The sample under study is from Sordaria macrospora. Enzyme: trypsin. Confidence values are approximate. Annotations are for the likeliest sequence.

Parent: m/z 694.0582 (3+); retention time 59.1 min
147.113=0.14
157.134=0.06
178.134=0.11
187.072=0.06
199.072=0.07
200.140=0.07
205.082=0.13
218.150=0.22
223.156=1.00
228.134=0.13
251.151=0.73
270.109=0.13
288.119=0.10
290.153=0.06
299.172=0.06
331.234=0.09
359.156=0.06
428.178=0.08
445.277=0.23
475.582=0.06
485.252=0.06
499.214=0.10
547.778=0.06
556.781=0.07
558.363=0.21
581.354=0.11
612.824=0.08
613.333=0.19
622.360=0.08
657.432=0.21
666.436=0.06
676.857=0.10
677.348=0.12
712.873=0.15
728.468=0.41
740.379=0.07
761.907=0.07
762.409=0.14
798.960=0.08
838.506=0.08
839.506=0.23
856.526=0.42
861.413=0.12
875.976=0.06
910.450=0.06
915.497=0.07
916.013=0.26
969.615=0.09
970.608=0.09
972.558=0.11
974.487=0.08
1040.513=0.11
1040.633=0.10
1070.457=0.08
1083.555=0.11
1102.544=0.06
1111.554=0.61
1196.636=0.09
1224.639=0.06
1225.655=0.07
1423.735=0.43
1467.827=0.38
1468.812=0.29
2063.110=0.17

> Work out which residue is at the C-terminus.
That is lysine (K).

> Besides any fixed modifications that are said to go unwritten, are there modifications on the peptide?
No modifications to list.

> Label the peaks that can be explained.
147.113 -> y1 | 187.072 -> internal GE | 200.140 -> y2-H2O | 218.150 -> y2 | 223.156 -> a2 | 228.134 -> internal IN | 251.151 -> b2 | 299.172 -> internal QAV | 331.234 -> y3 | 428.178 -> internal PGSGE | 445.277 -> y4 | 485.252 -> b4 | 499.214 -> internal PGSGEA | 558.363 -> y5 | 612.824 -> b12 2+ | 657.432 -> y6 | 676.857 -> b13 2+ | 728.468 -> y7 | 761.907 -> b15 2+ | 839.506 -> y8-NH3 | 856.526 -> y8 | 969.615 -> y9 | 1040.513 -> b10 | 1083.555 -> a11 | 1111.554 -> b11 | 1196.636 -> a12 | 1224.639 -> b12 | 1423.735 -> b14 | 1467.827 -> y15

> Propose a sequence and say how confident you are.
HISFKPGSGEAIQAVINIAK (firm)

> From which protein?
Fatty acid synthase subunit beta (SMACR_00840, A0A8S8ZKQ6), residues 714 to 733.